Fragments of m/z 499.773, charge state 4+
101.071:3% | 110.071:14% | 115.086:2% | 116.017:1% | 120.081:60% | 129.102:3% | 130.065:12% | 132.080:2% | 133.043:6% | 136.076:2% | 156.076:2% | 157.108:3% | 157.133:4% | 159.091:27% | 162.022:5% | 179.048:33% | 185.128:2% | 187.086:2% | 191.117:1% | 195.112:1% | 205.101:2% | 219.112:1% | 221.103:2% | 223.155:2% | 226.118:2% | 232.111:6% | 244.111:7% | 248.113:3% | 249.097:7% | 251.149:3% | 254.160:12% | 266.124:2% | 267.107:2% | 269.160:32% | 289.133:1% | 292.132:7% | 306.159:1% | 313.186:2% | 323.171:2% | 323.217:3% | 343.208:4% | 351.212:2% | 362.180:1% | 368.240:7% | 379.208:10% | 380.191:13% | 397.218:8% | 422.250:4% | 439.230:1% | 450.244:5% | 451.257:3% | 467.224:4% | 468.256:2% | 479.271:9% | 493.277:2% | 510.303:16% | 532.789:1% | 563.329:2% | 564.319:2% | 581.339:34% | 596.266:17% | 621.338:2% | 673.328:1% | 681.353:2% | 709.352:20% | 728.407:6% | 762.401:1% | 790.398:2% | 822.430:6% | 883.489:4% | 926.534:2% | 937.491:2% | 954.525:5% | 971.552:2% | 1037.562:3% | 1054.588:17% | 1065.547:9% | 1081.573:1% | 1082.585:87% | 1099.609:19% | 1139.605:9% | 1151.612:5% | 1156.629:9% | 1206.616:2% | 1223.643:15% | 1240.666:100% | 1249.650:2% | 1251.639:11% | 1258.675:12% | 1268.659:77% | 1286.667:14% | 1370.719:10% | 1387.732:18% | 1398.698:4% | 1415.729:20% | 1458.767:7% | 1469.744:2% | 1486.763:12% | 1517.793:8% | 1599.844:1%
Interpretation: RPPQFTRAQWFAIQHI, 99%
PTMs: none; Calculated monoisotopic mass: 1995.0591 Da; Source protein: Eosinophil cationic protein (RNASE3, P12724); Stretches of unproven order: R1-P2, T6-R7, H15-I16
Assigned peaks: 101.071 = imm Q | 110.071 = imm H | 120.081 = imm F | 157.133 = int AI-CO | 159.091 = imm W | 185.128 = int AI | 191.117 = int FA-CO | 195.112 = int PP | 219.112 = int FA | 226.118 = int PQ | 251.149 = y(2)-H2O+ | 254.160 = b(2)+ | 266.124 = int QH | 269.160 = y(2)+ | 313.186 = int AIQ | 323.171 = int PPQ | 323.217 = a(3)+ | 351.212 = b(3)+ | 379.208 = y(3)-H2O+ | 380.191 = y(3)-NH3+ | 397.218 = y(3)+ | 450.244 = int AIQH | 479.271 = b(4)+ | 493.277 = y(4)-NH3+ | 510.303 = y(4)+ | 532.789 = b(9)-H2O++ | 581.339 = y(5)+ | 728.407 = y(6)+ | 883.489 = b(7)+ | 926.534 = a(8)+ | 937.491 = b(8)-NH3+ | 954.525 = b(8)+ | 1054.588 = a(9)+ | 1065.547 = b(9)-NH3+ | 1082.585 = b(9)+ | 1240.666 = a(10)+ | 1251.639 = b(10)-NH3+ | 1268.659 = b(10)+ | 1370.719 = y(11)+ | 1387.732 = a(11)+ | 1398.698 = b(11)-NH3+ | 1415.729 = b(11)+ | 1458.767 = a(12)+ | 1469.744 = b(12)-NH3+ | 1486.763 = b(12)+ | 1517.793 = y(12)+ | 1599.844 = b(13)+

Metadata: The sample was sourced from Homo sapiens. Conditions of this sample: material: jejunum biopsy tissue; extract: peptides, guanidine HCl homogenate, acetonitrile precipitation, HLB solid phase extraction, reduced and alkylated. Digestion protocol: none (no protease). Spectrometer: Q Exactive.